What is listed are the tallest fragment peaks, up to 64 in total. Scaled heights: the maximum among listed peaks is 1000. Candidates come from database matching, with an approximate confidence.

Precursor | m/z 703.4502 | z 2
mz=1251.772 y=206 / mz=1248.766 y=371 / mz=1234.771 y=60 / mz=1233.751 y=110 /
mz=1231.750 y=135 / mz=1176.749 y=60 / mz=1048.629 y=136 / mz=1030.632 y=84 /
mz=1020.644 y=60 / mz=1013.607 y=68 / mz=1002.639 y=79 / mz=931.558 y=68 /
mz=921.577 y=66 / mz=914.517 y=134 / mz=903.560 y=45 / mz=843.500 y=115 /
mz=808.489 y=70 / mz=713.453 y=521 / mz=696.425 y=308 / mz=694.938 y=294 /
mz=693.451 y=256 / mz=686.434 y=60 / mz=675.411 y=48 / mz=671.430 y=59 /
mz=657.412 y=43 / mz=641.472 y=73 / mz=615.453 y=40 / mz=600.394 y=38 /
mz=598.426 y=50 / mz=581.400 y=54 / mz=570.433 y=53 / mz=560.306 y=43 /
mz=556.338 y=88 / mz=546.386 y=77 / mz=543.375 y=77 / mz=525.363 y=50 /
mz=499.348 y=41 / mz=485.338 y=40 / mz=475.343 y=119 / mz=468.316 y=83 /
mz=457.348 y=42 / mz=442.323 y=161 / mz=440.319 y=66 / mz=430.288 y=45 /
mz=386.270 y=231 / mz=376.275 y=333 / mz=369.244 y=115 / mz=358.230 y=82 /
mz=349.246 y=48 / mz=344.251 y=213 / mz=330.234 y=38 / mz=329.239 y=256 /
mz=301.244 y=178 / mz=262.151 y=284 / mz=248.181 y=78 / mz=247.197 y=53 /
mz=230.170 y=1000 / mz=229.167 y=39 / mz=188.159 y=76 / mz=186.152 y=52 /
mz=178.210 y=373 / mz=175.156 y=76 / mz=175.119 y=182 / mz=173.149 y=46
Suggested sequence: [TMT6plex]-RVIDFAVK[TMT6plex]
Conf.: high, 99%
Other possibilities: nothing close
Chemical formula: C60[13C]8H114N14[15N]2O15 | Calculated mass: 1404.8859 Da | Precursor mass error: -0.0 ppm | Matched intensity: 50% | Backbone bonds with an ion: 7 of 7 | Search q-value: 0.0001 | Neutral mass: 1404.886 Da | Residues whose order the peaks leave open: none
Annotation:
intact tag	230.170
y1	376.275
b1	386.270
a2	457.348
b2-NH3	468.316
y2	475.343
b2	485.338
y3	546.386
a3	570.433
b3-NH3	581.400
b3	598.426
y4	693.451
parent-NH3++	694.938
b4-NH3	696.425
b4	713.453
y5	808.489
b5-NH3	843.500
y6-H2O	903.560
b6-NH3	914.517
y6	921.577
b6	931.558
a7	1002.639
b7-NH3	1013.607
y7	1020.644
b7	1030.632

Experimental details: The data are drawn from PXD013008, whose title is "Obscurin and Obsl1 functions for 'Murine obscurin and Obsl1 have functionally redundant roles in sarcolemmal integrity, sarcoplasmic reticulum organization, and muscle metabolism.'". The material is from Mus musculus. Experimental condition: run type: fraction series; material: soleus muscle. Proteins were cut into peptides with trypsin. The mass spectrometer used was LTQ Orbitrap Elite, with HCD as the fragmentation method.